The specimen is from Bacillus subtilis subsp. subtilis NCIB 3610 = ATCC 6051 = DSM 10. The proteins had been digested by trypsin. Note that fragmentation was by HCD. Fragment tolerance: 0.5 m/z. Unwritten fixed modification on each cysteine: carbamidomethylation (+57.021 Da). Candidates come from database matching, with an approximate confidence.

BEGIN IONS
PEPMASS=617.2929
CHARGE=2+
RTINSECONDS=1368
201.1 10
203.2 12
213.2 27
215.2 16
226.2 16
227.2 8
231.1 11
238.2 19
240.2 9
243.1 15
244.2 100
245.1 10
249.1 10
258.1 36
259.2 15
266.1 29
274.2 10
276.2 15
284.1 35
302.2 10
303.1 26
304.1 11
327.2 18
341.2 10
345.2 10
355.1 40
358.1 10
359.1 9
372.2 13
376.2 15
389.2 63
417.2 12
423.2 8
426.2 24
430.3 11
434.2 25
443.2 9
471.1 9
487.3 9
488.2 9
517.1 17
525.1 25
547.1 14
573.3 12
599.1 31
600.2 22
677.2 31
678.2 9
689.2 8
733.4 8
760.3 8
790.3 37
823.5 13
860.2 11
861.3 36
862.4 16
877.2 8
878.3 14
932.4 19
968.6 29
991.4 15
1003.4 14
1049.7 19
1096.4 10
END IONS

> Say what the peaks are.
* 244.2 = y2
* 355.1 = b4-H2O
* 790.3 = y7
* 861.3 = y8
* 284.1 = b3-H2O
* 677.2 = y6
* 426.2 = b5-H2O
* 932.4 = y9
* 517.1 = y5
* 862.4 = y8 13C
* 1003.4 = y10
* 231.1 = b2
* 302.2 = b3
* 345.2 = a4
* 274.2 = a3
* 341.2 = y3-H2O
* 359.1 = y3
* 678.2 = y6 13C
* 689.2 = a7
* 423.2 = y8-NH3^2+

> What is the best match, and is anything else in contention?
ETAAALCSADPK
Chance of being right: 0.99

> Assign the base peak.
Assignment for m/z 244.2: y2, i.e. the last 2 residues (PK), charge 1+.

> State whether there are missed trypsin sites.
No.

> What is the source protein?
Galactose-1-phosphate uridylyltransferase (galT, P39575), residues 423 to 434.

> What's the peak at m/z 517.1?
Ion: y5. m/z: 517.1. Corresponds to the last 5 residues (SADPK), charge 1+.